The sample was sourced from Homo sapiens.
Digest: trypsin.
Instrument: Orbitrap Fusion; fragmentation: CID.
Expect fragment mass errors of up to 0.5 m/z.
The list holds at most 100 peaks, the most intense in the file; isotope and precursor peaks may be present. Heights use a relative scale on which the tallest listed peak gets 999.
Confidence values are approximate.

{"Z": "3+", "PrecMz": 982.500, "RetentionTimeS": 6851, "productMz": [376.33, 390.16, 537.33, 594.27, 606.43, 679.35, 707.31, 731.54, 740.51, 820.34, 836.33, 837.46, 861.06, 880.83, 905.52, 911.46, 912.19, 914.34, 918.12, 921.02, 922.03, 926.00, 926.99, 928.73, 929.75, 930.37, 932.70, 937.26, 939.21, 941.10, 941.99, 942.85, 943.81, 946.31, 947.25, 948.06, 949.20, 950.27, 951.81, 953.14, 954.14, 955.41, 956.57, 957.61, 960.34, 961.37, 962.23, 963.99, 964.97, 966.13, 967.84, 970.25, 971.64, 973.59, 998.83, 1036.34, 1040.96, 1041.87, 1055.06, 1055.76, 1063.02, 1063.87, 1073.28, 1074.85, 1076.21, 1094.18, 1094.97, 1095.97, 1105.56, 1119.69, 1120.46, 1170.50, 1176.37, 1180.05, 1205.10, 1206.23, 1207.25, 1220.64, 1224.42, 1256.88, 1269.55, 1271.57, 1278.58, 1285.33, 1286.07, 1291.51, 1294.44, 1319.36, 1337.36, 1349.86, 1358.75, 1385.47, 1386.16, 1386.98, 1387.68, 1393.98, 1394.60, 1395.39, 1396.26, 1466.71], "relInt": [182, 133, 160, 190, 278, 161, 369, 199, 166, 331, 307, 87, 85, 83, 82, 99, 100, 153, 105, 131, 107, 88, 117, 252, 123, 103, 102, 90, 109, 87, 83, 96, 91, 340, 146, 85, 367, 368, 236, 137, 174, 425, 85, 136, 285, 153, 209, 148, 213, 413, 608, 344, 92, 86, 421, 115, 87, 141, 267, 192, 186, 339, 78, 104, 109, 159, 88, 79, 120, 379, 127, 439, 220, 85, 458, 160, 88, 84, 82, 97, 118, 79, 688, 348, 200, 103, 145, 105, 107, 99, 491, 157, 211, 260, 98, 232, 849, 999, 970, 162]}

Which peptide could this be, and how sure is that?
[+229.1629]-C[+57.0215]FGLIESSTLEQTREETETEK[+229.1629] - 99%

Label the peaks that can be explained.
y5	836.33
y10²⁺	740.51
y14²⁺	955.41
y15²⁺ +S	998.83
y16²⁺ +E	1063.87
y17²⁺ +I	1119.69
y19²⁺ +GL	1205.10
y20²⁺ +F	1278.58
b1 +[+229.1629]-C[+57.0215]	390.16
b3 +FG	594.27
b4 +L	707.31
b5 +I	820.34
b7 +ES	1036.34
b9 +ST	1224.42
b11 +LE	1466.71
b18²⁺	1170.50
b20²⁺ +TE	1285.33
y5 isotope	837.46

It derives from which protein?
Proteasome activator complex subunit 4 (PSME4, Q14997), residues 554 to 574.

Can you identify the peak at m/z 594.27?
The ion b3 gives the peak at m/z 594.27; it corresponds to the first 3 residues (CFG), charge 1+.